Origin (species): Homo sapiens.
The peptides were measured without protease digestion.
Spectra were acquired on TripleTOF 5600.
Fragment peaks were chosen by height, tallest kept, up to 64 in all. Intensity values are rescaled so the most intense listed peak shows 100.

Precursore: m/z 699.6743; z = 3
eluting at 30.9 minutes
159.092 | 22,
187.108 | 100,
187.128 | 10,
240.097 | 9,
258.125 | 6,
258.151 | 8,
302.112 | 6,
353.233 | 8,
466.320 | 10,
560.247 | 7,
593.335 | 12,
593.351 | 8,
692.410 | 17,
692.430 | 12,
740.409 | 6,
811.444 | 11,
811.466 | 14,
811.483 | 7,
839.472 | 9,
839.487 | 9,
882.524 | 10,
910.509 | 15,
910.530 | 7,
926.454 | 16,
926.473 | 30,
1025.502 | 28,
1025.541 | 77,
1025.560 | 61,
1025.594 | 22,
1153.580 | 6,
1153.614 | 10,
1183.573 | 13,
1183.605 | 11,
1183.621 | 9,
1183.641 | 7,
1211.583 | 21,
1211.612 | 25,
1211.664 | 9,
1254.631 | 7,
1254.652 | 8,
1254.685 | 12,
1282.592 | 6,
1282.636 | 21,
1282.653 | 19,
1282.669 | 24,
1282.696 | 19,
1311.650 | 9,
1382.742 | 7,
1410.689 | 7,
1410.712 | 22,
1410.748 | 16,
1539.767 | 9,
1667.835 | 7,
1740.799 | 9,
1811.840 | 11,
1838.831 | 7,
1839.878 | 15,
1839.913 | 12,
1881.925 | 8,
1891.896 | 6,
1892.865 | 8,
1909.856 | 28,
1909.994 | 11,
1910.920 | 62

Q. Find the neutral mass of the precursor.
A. Neutral mass: 2096.001 Da; formula: (m/z − 1.00728) × 3.

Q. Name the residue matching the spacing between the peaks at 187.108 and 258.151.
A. Gap of 71.043 observed, consistent with residue mass 71.037 for alanine (A).

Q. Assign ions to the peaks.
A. y2+ at 187.108 | y3+ at 258.151 | b3+ at 353.233 | b4+ at 466.320 | b6+ at 692.410 | b7+ at 839.472 | b8+ at 910.509 | b9+ at 1025.541 | b10+ at 1211.612 | b11+ at 1282.653 | b12+ at 1410.712 | b13+ at 1539.767 | b14+ at 1667.835 | b16+ at 1839.878 | b17+ at 1910.920 | b17-H2O+ at 1892.865 | a7+ at 811.483 | a8+ at 882.524 | a10+ at 1183.621 | a11+ at 1254.652 | a12+ at 1382.742 | internal WA at 258.125 | internal DW at 302.112 | internal PRLPE at 593.335 | internal PRLPEF at 740.409 | W immonium at 159.092

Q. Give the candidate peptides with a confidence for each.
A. VPRLPEFADWAQEQGDAPA
Match confidence: 99%